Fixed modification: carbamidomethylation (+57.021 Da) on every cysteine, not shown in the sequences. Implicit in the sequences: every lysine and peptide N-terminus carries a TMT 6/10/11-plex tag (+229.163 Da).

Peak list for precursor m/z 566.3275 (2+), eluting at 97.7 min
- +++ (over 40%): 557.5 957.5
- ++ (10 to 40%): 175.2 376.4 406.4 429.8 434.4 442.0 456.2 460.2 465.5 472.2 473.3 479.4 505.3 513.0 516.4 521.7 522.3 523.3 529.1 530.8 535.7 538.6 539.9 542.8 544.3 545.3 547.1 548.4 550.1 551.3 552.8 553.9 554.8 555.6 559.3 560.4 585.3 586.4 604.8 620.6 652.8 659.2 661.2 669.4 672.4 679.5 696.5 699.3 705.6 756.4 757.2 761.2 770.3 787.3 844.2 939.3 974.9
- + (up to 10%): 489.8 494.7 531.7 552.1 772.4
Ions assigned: y1 +R (175.2), b7 (957.5), b2 or y4 (473.3), p-H2O++ (557.5)
Rank 1: GWSVQGLR
Chance of being right: 0.99
Mass error: +0.5 ppm | Backbone bonds with an ion: 1 of 7 | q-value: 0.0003 | Source protein: Rho GTPase-activating protein 39 (ARHGAP39, Q9C0H5) | Organism: Homo sapiens | Order not fixed by the main ion series: G1-L7

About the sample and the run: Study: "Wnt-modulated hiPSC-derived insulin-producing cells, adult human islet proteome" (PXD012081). The origin of the sample is Homo sapiens. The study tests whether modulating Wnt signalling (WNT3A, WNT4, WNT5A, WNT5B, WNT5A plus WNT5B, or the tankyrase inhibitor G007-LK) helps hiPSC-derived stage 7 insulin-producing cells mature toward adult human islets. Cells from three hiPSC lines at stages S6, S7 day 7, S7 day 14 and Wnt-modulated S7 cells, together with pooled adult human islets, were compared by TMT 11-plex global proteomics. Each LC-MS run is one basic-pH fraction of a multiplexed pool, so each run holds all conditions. Experimental condition: run type: fraction series; material: hiPSC-derived pancreatic endocrine cells and adult pancreatic islets (mixed in TMT pool); extract: basic pH reversed-phase peptide fraction. Proteins were proteolysed with trypsin. The fragmentation method was CID, and the measurements were made on Orbitrap Fusion. MS2 resolution: low (0.5 m/z tolerance).